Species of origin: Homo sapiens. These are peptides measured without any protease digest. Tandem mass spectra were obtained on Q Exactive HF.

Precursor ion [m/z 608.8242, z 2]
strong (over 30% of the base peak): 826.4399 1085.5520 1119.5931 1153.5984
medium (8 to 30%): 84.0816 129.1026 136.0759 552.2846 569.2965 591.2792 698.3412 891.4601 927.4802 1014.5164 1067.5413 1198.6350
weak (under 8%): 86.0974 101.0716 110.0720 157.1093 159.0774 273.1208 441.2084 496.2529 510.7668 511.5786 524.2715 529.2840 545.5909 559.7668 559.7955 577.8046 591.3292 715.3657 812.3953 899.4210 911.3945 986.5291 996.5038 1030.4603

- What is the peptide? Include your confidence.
  RQFHEKTSAL (confidence 99%)

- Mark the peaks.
  569.30  b4
698.34  b5
826.44  b6
927.48  b7
1014.52  b8
1085.55  b9
996.50  b8-H2O
1067.54  b9-H2O
496.25  internal HEKT
84.08  K-NH3 immonium
86.10  L/I immonium
101.07  Q immonium
110.07  H immonium

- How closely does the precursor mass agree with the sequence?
  The computed m/z is 608.8253; the error is therefore -1.8 ppm.

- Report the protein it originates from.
  Nesprin-2 (SYNE2, Q8WXH0), residues 2946 to 2955.

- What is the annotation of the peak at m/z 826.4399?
  m/z 826.4399 is labelled b6, which refers to the first 6 residues (RQFHEK), charge 1+.